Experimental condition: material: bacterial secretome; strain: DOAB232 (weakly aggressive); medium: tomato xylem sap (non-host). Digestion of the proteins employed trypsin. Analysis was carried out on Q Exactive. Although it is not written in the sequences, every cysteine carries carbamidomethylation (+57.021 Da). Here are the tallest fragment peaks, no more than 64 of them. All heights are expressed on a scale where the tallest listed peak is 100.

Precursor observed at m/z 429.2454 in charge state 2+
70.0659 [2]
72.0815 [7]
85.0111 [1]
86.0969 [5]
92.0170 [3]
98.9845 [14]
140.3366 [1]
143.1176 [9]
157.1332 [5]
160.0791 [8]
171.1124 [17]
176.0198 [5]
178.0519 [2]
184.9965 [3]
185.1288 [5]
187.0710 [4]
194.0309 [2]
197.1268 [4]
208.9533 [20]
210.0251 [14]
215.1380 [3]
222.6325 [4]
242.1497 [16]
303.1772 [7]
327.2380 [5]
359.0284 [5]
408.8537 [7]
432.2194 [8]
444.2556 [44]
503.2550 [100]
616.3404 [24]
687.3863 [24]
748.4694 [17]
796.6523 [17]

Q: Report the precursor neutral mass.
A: Evaluating 2 × (m/z − 1.00728) gives 856.476 Da.

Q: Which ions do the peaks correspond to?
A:
y3 +GAR 303.1772
y4 +E 432.2194
y5 +A 503.2550
y6 +I 616.3404
b2 +VA 171.1124
b3 +A 242.1497
a2 143.1176
int. AI-CO 157.1332
int. AI 185.1288
int. EG 187.0710
immonium V 72.0815
immonium L/I 86.0969

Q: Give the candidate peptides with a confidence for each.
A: VAAIAEGAR
Certainty: very high

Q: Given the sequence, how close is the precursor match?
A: The calculated m/z comes out at 429.2456, for an error of -0.5 ppm.